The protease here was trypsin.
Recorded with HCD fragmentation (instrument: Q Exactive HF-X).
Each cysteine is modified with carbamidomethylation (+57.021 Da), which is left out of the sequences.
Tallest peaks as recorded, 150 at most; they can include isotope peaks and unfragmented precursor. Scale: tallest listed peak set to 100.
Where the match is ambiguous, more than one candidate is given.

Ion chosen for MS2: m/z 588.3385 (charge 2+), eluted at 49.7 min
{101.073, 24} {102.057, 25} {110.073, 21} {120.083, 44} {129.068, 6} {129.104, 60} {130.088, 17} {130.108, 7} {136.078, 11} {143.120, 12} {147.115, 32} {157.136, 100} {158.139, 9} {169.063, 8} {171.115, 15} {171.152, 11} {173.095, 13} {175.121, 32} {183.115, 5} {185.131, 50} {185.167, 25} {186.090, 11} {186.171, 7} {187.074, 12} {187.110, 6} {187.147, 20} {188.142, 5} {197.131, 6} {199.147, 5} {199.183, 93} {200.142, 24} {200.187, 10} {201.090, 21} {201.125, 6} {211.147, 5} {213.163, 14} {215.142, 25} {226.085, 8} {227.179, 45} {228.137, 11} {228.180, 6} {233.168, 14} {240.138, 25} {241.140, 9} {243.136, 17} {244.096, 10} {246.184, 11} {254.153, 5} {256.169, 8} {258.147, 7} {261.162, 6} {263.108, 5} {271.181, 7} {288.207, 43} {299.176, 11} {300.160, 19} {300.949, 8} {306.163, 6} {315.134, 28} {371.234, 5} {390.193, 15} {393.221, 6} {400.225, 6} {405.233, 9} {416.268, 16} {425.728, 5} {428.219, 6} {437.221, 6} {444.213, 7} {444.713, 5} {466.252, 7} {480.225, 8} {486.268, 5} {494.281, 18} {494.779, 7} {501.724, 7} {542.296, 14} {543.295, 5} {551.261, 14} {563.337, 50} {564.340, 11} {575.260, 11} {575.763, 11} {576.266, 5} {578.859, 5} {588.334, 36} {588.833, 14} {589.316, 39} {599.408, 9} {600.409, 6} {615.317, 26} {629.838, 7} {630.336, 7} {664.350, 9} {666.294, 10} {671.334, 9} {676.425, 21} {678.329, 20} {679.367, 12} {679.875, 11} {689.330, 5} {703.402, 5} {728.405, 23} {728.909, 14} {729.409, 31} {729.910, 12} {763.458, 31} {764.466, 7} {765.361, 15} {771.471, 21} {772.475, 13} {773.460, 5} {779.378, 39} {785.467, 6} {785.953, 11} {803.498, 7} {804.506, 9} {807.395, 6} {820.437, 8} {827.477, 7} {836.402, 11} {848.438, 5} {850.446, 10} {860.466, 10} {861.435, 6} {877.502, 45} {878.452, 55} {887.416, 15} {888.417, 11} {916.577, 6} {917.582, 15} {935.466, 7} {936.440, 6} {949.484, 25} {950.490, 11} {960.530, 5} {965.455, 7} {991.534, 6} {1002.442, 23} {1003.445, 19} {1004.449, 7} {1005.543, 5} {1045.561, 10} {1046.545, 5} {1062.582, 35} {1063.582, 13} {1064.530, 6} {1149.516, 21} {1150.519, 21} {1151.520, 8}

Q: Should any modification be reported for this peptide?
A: No, none to report.

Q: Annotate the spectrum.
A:
y1+ 175.12
y2+ 288.21
y3+ 416.27
y4+ 563.34
y5+ 676.43
y6+ 763.46
y7+ 877.50
y9+ 1062.58
b2+ 171.12
b3+ 299.18
y7-NH3+ 860.47
y8-H2O++ 494.28
y9-NH3+ 1045.56
a2+ 143.12
a3+ 271.18
precursor++ 588.33
immonium Q 101.07
immonium F 120.08
y8-H2O++ 13C 494.78
y4+ 13C 564.34
precursor++ 13C 588.83
y6+ 13C 764.47
y9+ 13C 1063.58

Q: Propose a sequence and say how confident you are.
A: IGQNSLFQIR, 99%
Further peaks fit a co-eluting peptide: ALAENLFDSEEHMVR [z=3] - b2+ 185.13, b3+ 256.17, y3+ 405.23, y4+ 542.30, y5+ 671.33, y7+ 887.42, y8+ 1002.44, y9+ 1149.52